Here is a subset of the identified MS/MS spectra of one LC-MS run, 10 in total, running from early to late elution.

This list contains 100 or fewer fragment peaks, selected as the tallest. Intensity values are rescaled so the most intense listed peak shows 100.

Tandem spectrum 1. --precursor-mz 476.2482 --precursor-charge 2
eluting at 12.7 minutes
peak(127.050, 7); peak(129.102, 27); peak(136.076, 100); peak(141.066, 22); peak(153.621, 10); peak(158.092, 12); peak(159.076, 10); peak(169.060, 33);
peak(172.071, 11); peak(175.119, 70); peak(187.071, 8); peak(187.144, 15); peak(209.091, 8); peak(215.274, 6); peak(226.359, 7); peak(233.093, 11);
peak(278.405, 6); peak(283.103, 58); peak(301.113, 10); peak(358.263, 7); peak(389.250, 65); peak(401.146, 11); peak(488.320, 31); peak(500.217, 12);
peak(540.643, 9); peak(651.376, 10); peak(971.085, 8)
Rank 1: EGNYVTLR
Conf.: very high, 99%
Modified residues: none
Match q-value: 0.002
Residues the ladder does not order: E1-G2, T6-L7
Ion assignments:
136.076	imm(Y)
158.092	y1-NH3
159.076	a2
169.060	b2-H2O
172.071	int GN
175.119	y1
187.071	b2
283.103	b3-H2O
301.113	b3
389.250	y3
488.320	y4
651.376	y5

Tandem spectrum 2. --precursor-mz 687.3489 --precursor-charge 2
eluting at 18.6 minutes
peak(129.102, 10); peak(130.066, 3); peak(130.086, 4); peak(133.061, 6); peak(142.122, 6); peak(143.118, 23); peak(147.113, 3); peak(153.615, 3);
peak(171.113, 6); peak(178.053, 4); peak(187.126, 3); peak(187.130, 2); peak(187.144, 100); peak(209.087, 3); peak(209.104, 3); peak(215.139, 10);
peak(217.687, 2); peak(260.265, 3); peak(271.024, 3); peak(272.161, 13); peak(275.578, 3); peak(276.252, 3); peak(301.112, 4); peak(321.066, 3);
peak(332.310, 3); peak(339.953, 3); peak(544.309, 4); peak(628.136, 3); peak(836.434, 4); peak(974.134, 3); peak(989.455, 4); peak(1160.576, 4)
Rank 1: TIGLDSDQGPTAAK
Conf.: high, 90%
Modified residues: none
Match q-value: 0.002
Residues the ladder does not order: T1-I2, D5-Q8, G9-A13
Ion assignments:
129.102	y1-H2O
130.086	y1-NH3
143.118	int IG-CO
147.113	y1
171.113	int IG
187.144	a2
215.139	b2
272.161	b3
301.112	int DQG
544.309	y6
989.455	y10

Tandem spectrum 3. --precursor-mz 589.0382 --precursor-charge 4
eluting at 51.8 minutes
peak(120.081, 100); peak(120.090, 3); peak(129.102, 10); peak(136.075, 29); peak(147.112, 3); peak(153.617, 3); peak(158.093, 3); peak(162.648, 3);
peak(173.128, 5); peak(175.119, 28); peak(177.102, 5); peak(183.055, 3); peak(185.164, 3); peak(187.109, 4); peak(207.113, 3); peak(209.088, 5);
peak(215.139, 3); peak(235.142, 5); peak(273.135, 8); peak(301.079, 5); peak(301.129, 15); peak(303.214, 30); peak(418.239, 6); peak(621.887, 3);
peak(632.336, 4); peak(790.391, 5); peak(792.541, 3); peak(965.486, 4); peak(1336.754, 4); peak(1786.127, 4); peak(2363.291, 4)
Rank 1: HYYVVGAHVSFQGFEDVDKR
Conf.: high, 90%
Modified residues: none
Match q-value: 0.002
From protein: Hemolysin Ahh1 (ahh1, A0ABT7PUF9)
Residues the ladder does not order: H1-Y2, Y3-A7, H8-Q12, G13-E15, D16-V17
Ion assignments:
120.081	imm(F)
136.075	imm(Y)
158.093	y1-NH3
175.119	y1
187.109	int VS
273.135	a2
301.129	b2
303.214	y2
418.239	y3
632.336	y5
790.391	b7
965.486	y8

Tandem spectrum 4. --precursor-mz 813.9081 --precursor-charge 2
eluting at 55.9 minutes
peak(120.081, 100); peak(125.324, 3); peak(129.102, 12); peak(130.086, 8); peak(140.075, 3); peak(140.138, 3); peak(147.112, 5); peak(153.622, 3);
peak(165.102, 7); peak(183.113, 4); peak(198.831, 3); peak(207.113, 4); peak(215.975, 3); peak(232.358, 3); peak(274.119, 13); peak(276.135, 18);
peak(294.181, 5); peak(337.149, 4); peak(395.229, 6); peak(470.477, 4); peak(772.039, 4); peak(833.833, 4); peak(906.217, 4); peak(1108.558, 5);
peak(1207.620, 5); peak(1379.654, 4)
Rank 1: GSFQVGADAGQTITFK
Conf.: high, 90%
Modified residues: none
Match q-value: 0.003
Residues the ladder does not order: G1-Q4, G6-I13
Ion assignments:
120.081	imm(F)
129.102	y1-H2O
130.086	y1-NH3
147.112	y1
274.119	b3-H2O
276.135	int FQ
294.181	y2
395.229	y3
1108.558	y11
1207.620	y12

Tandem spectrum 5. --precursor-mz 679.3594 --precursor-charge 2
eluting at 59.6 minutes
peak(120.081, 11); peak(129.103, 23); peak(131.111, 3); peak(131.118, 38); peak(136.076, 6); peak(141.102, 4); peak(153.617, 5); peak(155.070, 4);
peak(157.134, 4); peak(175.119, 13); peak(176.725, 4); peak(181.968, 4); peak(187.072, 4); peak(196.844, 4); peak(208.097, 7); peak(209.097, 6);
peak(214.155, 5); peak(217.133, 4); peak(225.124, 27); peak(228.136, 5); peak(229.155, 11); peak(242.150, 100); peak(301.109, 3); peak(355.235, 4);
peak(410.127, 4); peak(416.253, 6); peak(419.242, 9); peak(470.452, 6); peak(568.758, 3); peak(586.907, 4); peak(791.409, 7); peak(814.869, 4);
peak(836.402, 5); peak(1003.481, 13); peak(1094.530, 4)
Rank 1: LQIPDGESVPFR
Conf.: high, 90%
Modified residues: none
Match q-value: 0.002
Residues the ladder does not order: L1-Q2, P4-D5, G6-V9, P10-F11
Ion assignments:
120.081	imm(F)
175.119	y1
187.072	int GE
214.155	a2
225.124	b2-NH3
242.150	b2
355.235	b3
419.242	y3
791.409	y7
1003.481	y9

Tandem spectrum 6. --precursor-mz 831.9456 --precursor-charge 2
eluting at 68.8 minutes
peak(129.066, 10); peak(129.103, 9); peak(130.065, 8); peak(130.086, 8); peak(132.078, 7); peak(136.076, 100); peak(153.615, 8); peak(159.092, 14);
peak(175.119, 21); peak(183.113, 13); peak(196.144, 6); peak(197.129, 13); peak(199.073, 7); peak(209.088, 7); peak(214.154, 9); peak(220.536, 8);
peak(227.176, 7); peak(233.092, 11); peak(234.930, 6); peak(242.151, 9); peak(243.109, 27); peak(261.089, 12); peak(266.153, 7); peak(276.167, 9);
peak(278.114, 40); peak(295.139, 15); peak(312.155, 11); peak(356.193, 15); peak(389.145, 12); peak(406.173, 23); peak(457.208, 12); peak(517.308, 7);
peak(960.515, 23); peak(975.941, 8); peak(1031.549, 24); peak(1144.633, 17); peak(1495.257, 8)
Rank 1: YNQLLASNIEQLTR
Conf.: very high, 99%
Modified residues: none
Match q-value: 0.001
Residues the ladder does not order: Y1-N2, S7-E10, Q11-L12
Ion assignments:
136.076	imm(Y)
175.119	y1
214.154	int QL-CO
227.176	int LL
242.151	int QL
243.109	int NQ
261.089	b2-NH3
276.167	y2
278.114	b2
356.193	int NQL
389.145	b3-NH3
406.173	b3
517.308	y4
960.515	y8
1031.549	y9
1144.633	y10

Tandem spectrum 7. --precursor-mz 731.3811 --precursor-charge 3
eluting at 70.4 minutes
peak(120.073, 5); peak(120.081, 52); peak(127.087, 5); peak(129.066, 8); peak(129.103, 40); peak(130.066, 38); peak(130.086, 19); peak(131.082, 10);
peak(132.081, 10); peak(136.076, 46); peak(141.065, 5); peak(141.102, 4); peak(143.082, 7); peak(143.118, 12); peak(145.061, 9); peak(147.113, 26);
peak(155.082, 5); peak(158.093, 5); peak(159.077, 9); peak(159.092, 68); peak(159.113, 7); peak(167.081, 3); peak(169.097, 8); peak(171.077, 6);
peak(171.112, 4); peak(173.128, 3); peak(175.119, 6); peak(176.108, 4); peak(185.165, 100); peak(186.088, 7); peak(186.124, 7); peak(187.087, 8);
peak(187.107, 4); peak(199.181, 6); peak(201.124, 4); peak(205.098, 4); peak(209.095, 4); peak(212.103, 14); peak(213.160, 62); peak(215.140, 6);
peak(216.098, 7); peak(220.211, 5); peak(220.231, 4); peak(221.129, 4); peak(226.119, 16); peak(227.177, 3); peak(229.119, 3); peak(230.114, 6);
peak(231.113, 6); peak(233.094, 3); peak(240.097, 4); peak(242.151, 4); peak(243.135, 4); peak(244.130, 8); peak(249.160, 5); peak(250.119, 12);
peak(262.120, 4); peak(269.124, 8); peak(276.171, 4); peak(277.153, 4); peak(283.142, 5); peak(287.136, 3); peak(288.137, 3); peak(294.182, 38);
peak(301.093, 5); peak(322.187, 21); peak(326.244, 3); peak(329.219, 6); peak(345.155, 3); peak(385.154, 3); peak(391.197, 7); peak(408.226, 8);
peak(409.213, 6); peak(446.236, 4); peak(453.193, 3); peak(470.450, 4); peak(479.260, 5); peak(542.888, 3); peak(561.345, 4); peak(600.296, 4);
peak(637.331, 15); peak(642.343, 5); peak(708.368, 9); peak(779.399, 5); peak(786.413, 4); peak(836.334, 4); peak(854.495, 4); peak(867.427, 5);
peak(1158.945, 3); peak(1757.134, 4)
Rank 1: VLLDGKEVWSGAASAAGTANFK
Conf.: high, 90%
Modified residues: none
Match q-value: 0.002
Residues the ladder does not order: V1-L2, D4-V8, W9-S14, G17-T18
Ion assignments:
120.081	imm(F)
129.066	int GA
129.103	y1-H2O
130.086	y1-NH3
131.082	int AS-CO
141.065	int AS-H2O
143.082	int AA
145.061	int SG
147.113	y1
158.093	int AN-CO
159.077	int AS
159.092	imm(W)
185.165	a2
186.088	int AN
186.124	int GK
199.181	int LL-CO
201.124	int LD-CO
212.103	int AAS-H2O
213.160	b2
216.098	int SGA
227.177	int LL
229.119	int LD
230.114	int AAS
262.120	int NF
269.124	int TAN-H2O
276.171	y2-H2O
277.153	y2-NH3
287.136	int TAN
294.182	y2
326.244	b3
391.197	y3-NH3
408.226	y3
479.260	y4
637.331	y6
708.368	y7
779.399	y8
854.495	b8
867.427	y18-H2O++

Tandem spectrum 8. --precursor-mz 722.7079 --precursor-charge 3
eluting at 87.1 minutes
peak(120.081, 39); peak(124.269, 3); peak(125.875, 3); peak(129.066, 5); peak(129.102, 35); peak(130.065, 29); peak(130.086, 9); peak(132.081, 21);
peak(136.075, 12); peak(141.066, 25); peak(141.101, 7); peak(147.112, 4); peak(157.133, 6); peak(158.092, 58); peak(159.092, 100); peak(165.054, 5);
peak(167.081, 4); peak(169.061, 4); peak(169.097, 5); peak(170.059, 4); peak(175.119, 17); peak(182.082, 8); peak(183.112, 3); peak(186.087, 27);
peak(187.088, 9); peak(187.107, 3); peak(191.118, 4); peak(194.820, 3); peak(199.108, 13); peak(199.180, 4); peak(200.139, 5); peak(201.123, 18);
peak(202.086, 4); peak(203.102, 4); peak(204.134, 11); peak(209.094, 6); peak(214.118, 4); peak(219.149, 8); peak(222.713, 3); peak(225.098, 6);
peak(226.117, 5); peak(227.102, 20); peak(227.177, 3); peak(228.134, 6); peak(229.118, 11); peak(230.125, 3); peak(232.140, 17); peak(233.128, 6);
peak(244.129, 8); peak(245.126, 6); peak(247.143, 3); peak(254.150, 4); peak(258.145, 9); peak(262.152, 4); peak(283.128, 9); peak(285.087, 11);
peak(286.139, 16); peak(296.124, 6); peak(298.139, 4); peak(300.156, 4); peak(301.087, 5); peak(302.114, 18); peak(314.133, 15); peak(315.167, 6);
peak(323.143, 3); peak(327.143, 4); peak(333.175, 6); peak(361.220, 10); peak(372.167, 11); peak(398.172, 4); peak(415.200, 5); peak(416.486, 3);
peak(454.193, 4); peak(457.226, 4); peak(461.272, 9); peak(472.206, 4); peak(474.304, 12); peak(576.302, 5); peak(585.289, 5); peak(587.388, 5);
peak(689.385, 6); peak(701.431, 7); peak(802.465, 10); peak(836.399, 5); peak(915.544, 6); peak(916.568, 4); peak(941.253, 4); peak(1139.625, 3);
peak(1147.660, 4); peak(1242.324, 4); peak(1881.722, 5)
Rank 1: DGLFVEDKDSPYVNLIVSR
Conf.: high, 90%
Modified residues: none
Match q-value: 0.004
From protein: Lipoprotein (metQ, A0ABT7Q4K1)
Residues the ladder does not order: D1-L3, F4-V13
Ion assignments:
120.081	imm(F)
136.075	imm(Y)
158.092	y1-NH3
175.119	y1
245.126	y2-NH3
258.145	a3
262.152	y2
286.139	b3
361.220	y3
415.200	b4-H2O
474.304	y4
587.388	y5
701.431	y6

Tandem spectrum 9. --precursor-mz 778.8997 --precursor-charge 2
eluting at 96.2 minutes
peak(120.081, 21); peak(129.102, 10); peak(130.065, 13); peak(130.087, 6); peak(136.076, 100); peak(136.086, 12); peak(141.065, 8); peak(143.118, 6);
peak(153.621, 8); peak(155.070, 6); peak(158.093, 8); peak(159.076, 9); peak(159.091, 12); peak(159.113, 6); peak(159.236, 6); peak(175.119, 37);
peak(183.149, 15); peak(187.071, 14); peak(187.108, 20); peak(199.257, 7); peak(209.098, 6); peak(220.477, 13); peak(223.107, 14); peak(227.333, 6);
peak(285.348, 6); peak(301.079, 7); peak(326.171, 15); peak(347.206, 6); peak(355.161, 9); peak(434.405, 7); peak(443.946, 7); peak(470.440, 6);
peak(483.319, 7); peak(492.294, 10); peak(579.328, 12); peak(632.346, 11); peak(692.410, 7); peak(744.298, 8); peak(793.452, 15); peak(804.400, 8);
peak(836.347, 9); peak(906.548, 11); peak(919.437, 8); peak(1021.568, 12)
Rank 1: ADVSYDLTLSGFLR
Conf.: very high, 99%
Modified residues: none
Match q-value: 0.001
Residues the ladder does not order: A1-D2, V3-Y5, G11-L13
Ion assignments:
120.081	imm(F)
136.076	imm(Y)
158.093	y1-NH3
159.076	a2
159.113	int VS-CO
175.119	y1
187.071	b2
187.108	int VS
355.161	b4-H2O
492.294	y4
579.328	y5
692.410	y6
793.452	y7
906.548	y8
1021.568	y9

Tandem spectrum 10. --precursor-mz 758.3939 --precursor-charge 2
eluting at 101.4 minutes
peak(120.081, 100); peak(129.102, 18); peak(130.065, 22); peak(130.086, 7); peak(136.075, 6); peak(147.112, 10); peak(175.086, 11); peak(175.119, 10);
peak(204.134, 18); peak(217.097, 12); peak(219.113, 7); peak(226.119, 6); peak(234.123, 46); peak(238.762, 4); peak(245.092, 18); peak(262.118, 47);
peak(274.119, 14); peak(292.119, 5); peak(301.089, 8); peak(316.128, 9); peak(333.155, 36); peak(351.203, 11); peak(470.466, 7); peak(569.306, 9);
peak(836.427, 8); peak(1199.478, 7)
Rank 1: NFALSSDVLFAFGK
Conf.: high, 90%
Modified residues: none
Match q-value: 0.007
Residues the ladder does not order: N1-F2, L4-L9, F10-A11
Ion assignments:
120.081	imm(F)
129.102	y1-H2O
130.086	y1-NH3
147.112	y1
204.134	y2
219.113	int FA
234.123	a2
245.092	b2-NH3
262.118	b2
316.128	b3-NH3
333.155	b3
351.203	y3
569.306	y5

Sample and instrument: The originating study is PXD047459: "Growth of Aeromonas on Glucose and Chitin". The study's record names Aeromonas bestiarum and Aeromonas rivuli. Two Aeromonas strains found in drinking water distribution systems were grown in biological triplicate shake flasks on M9 minimal medium with either glucose or amorphous chitin as the sole carbon (and, for chitin, nitrogen) source. Cell pellets and culture supernatants (secretome) were harvested at the growth plateau and analysed by label-free quantitative shotgun proteomics. The aim was to find the enzymes, transporters and pathways used to degrade and use chitin. Cell pellets were lysed with beads and sonication; proteins from cells or supernatant were TCA precipitated, reduced, alkylated and trypsin digested, then HLB desalted. NanoLC C18 with a 240 min gradient on a Q Exactive Plus, DDA top10 HCD, duplicate injections. The sample: strain: DSM 13956; material: culture supernatant (secretome); medium: M9 minimal medium with amorphous chitin 0.5 g/L. The peptides result from digestion with trypsin. Fragment ions were generated by HCD.